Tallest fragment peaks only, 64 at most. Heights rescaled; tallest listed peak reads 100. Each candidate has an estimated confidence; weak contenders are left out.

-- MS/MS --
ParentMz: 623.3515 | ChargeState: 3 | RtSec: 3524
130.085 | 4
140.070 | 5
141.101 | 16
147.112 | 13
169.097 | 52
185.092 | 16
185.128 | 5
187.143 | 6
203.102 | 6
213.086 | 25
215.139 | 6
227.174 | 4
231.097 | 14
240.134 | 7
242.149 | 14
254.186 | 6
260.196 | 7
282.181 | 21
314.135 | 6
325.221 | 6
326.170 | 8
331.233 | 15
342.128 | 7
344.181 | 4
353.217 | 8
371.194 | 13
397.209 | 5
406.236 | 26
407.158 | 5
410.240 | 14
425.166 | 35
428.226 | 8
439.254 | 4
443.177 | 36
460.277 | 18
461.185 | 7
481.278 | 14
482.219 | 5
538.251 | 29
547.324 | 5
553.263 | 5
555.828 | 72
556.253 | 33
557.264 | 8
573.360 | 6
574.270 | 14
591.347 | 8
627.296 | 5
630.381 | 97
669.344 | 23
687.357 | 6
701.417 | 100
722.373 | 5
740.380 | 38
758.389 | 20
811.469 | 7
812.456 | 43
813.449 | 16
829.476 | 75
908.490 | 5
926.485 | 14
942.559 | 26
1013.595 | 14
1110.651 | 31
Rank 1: ETETILAPAIQAGLEALK
Confidence: confident
PTMs: none; Chemical formula: C83H142N20O28; Monoisotopic mass: 1867.0302 Da; Error: +1.3 ppm; Share of listed intensity explained: 82%; Backbone bonds with an ion: 15 of 17; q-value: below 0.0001; Organism: Nezara viridula; Measured neutral mass: 1867.033 Da; Stretches of unproven order: E1-T2, E3-T4
Peak assignments:
147.112,y1
260.196,y2
331.233,y3
460.277,y4
573.360,y5
630.381,y6
701.417,y7
829.476,y8
942.559,y9
1013.595,y10
1110.651,y11
555.828,y11(2+)
591.347,y12(2+)
231.097,b2
461.185,b4
574.270,b5
687.357,b6
758.389,b7
926.485,b9
130.085,y1-NH3
811.469,y8-H2O
812.456,y8-NH3
406.236,y8-H2O(2+)
213.086,b2-H2O
342.128,b3-H2O
443.177,b4-H2O
669.344,b6-H2O
740.380,b7-H2O
203.102,a2
141.101,AP-CO internal
169.097,AP internal
185.128,LA internal
187.143,TI-CO internal
215.139,TI internal
227.174,IL internal
240.134,APA internal
242.149,IQ internal
282.181,LAP internal
326.170,ETI-H2O internal
344.181,ETI internal
353.217,LAPA internal
371.194,AGLE internal
410.240,PAIQ internal
481.278,PAIQA internal

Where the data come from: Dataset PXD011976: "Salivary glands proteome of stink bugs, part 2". The sample analysed here came from Nezara viridula. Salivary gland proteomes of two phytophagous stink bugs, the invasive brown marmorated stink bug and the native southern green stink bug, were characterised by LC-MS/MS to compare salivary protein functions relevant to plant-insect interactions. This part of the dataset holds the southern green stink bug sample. The sample: material: salivary glands; sex and stage: mature female; extract: soluble protein extract, trypsin digest. Digestion was done with trypsin. Tandem mass spectra were obtained on Q Exactive Plus.